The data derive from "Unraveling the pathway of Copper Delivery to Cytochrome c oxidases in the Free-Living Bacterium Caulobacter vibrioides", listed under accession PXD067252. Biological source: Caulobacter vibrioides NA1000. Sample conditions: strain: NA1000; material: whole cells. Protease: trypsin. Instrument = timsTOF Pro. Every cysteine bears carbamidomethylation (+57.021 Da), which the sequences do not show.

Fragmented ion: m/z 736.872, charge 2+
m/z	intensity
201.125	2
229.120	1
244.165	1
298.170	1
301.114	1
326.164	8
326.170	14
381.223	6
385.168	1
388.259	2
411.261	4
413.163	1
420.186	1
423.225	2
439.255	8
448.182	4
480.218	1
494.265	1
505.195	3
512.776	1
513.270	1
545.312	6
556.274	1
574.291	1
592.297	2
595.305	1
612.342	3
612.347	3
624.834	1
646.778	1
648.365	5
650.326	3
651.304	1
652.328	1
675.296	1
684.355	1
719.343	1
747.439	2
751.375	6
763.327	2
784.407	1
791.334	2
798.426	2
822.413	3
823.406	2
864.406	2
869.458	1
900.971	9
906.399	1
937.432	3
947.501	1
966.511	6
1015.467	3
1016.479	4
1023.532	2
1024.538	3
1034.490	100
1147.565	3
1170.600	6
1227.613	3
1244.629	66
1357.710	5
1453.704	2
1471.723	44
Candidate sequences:
  DLPLPDATGPDHPK	very high, 99%
Modifications: none
Calculated mass: 1471.7307 Da
Share of listed intensity explained: 63%
Cleavages seen: 10 of 13
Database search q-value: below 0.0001
Measured neutral mass: 1471.729 Da
Stretches of unproven order: G9-D11, P13-K14
Fragment ions:
y2: 244.165
y3: 381.223
y6: 650.326
y7: 751.375
y8: 822.413
y9: 937.432
y10: 1034.490
y11: 1147.565
y11^2: 574.291
y12: 1244.629
y13: 1357.710
b2: 229.120
b3: 326.170
b4: 439.255
b8: 823.406
y10-H2O: 1016.479
y12-NH3: 1227.613
a2: 201.125
a3: 298.170
a4: 411.261
int(PLPD): 423.225
int(PLPDAT): 595.305
Probably mixed in: GGGEFGPAWHSAGLK, 2+, precursor 735.86. Ions: b4 301.114, b5 448.182, y6 612.347, y7 798.426, y8 869.458, y9 966.511, y10 1023.532, y11 1170.600